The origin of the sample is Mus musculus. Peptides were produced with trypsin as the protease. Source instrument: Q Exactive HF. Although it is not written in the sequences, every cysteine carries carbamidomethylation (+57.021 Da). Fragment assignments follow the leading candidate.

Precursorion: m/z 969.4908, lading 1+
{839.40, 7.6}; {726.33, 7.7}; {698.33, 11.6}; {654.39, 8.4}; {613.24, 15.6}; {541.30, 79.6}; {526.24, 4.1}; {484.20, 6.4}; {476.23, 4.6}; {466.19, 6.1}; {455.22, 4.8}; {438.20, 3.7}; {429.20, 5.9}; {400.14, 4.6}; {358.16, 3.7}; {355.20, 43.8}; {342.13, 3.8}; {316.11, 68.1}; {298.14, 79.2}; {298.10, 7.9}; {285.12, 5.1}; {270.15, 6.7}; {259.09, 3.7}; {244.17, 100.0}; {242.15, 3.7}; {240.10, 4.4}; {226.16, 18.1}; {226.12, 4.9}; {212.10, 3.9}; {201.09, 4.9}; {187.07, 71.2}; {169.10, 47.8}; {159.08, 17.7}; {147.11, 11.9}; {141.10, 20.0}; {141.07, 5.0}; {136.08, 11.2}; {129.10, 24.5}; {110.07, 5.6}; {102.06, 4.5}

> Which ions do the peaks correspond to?
y1+ +K 147.11, y2+ +P 244.17, y5+ +PAE 541.30, y6+ +L 654.39, b2+ +GE 187.07, b3+ +E 316.11, b4+ +L 429.20, b7+ +PAE 726.33, y1-H2O+ 129.10, y2-H2O+ 226.16, y3-H2O+ 355.20, a2+ 159.08, a7+ 698.33, internal PA-CO 141.10, internal PA 169.10, internal AE 201.09, internal EE 259.09, internal PAE 298.14, immonium E 102.06

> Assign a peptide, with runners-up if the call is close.
GEELPAEPK
ID confidence: high

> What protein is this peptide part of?
Receptor-type tyrosine-protein phosphatase C (Ptprc, P06800), residues 1116 to 1124 (shared; other genes: 1).

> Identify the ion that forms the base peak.
The peak at m/z 244.17 is the ion y2+, which here means the last 2 residues (PK), charge 1+.

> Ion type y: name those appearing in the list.
y1, y2, y5 and y6.